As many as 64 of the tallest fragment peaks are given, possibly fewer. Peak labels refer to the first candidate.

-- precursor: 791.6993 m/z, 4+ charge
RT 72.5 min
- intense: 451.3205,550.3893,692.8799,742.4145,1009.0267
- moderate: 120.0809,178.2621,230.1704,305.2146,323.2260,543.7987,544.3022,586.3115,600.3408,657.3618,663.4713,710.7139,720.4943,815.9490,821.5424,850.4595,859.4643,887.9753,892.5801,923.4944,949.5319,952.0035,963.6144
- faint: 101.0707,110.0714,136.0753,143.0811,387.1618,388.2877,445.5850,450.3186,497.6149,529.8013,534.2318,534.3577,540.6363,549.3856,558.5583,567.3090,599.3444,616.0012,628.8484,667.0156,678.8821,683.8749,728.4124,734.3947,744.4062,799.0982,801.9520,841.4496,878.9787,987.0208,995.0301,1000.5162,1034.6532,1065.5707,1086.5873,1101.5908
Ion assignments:
451.32 → y1
550.39 → y2
663.47 → y3
720.49 → y4
821.54 → y5
892.58 → y6
963.61 → y7
1034.65 → y8
534.36 → b2
949.53 → b6
1086.59 → b7
543.80 → b7 2+
600.34 → b8 2+
628.85 → b9 2+
657.36 → b10 2+
692.88 → b11 2+
742.41 → b12 2+
815.95 → b13 2+
544.30 → b13 3+
859.46 → b14 2+
887.98 → b15 2+
923.49 → b16 2+
616.00 → b16 3+
952.00 → b17 2+
1009.03 → b18 2+
1065.57 → b19 2+
710.71 → b19 3+
734.39 → b20 3+
683.87 → b11-H2O 2+
850.46 → b14-H2O 2+
1000.52 → b18-NH3 2+
143.08 → int. AA
101.07 → imm(Q)
110.07 → imm(H)
120.08 → imm(F)
305.21 → cleaved tag
Hits: {"TK(+304.21)EQASHLGGAVFSGAGNIAAATGLVK(+304.21)": "very strong"}
Elemental formula: C127[13C]14H233N35[15N]4O42; Calculated monoisotopic mass: 3162.7646 Da; Precursor mass error: +1.1 ppm; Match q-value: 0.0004; Source protein: Beta-synuclein (Sncb, Q91ZZ3); Residues: 58-84; Neutral mass: 3162.768 Da; Stretches of unproven order: T1-K2, E3-S6

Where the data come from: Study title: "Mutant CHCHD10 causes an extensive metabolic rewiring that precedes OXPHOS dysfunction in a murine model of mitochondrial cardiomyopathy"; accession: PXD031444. organism=Mus musculus. The sample: material: heart. enzyme=trypsin. Acquisition details: instrument Orbitrap Fusion Lumos, fragmentation HCD.